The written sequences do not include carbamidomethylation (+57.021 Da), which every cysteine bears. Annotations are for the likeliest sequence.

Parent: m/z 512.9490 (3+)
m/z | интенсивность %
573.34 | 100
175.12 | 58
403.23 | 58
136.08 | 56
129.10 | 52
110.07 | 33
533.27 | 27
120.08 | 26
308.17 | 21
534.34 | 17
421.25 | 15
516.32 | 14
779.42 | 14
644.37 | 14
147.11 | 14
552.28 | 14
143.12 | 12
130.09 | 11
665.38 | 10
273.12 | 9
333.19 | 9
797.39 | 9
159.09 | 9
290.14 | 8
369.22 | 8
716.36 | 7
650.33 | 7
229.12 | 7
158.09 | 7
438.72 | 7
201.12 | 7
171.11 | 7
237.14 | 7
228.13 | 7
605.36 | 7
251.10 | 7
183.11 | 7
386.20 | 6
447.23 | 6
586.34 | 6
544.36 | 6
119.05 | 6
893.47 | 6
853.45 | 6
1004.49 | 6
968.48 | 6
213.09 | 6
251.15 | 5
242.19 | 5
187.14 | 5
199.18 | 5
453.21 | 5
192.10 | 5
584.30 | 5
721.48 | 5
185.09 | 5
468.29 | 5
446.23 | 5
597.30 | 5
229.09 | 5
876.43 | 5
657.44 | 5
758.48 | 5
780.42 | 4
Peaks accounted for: 175.12 y1 | 403.23 y3 | 516.32 y4 | 573.34 y5 | 644.37 y6 | 171.11 b2 | 308.17 b3 | 421.25 b4 | 534.34 b5 | 665.38 b6 | 333.19 b6²⁺ | 779.42 b7 | 893.47 b8 | 158.09 y1-NH3 | 273.12 y2-NH3 | 386.20 y3-NH3 | 876.43 b8-NH3 | 438.72 b8-NH3²⁺ | 1004.49 b10-NH3 | 143.12 a2 | 201.12 internal-ID-CO | 229.09 internal-NN | 229.12 internal-ID | 251.15 internal-LH | 110.07 imm. H
Proposed sequence: GLHILMNNAGIIDR
How sure: 0.99
Molecular formula: C66H113N21O19S
Monoisotopic mass: 1535.8242 Da
Precursor error: +0.6 ppm
Intensity explained: 54%
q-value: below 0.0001
Precursor neutral mass: 1535.825 Da
Residues whose order the peaks leave open: G1-L2, I12-D13

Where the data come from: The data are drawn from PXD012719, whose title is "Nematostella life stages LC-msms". The origin of the sample is Nematostella vectensis. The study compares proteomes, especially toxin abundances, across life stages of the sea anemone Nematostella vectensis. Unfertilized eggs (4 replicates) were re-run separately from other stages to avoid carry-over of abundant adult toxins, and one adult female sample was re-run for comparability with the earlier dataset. The digesting enzyme was trypsin. The spectra come from Q Exactive, and fragmentation was by HCD.